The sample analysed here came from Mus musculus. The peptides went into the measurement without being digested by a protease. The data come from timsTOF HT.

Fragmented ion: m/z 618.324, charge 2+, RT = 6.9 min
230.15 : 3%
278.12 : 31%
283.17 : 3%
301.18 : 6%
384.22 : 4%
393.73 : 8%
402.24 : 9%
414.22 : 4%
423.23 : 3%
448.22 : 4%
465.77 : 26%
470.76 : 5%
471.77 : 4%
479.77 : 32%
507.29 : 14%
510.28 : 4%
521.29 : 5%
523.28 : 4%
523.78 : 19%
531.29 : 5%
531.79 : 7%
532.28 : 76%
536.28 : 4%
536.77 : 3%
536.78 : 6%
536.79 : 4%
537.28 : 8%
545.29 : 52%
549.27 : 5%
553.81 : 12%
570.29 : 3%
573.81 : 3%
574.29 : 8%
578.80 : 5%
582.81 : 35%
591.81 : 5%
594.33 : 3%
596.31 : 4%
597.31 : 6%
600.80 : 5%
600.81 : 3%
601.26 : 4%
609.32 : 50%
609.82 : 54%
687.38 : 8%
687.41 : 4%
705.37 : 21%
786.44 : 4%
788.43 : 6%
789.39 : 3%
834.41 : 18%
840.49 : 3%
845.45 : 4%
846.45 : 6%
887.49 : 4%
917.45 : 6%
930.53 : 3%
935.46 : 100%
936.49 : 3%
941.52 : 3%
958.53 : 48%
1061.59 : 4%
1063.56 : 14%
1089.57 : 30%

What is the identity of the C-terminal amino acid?
The residue is glutamine (Q).

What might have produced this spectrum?
ATKTERTGIMQ - 0.99

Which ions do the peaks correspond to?
278.12 -> y2 +MQ, 448.22 -> y4 +GI, 549.27 -> y5 +T, 705.37 -> y6 +R, 834.41 -> y7 +E, 935.46 -> y8 +T, 1063.56 -> y9 +K, 532.28 -> y9++, 582.81 -> y10++ +T, 301.18 -> b3 +ATK, 402.24 -> b4 +T, 687.38 -> b6 +ER, 788.43 -> b7 +T, 845.45 -> b8 +G, 423.23 -> b8++, 958.53 -> b9 +I, 479.77 -> b9++, 1089.57 -> b10 +M, 545.29 -> b10++, 917.45 -> y8-H2O, 523.28 -> y9-H2O++, 523.78 -> y9-NH3++, 573.81 -> y10-H2O++, 574.29 -> y10-NH3++, 283.17 -> b3-H2O, 384.22 -> b4-H2O, 414.22 -> b8-H2O++, 941.52 -> b9-NH3, 470.76 -> b9-H2O++, 536.28 -> b10-H2O++, 536.77 -> b10-NH3++, 609.32 -> parent-H2O++, 609.82 -> parent-NH3++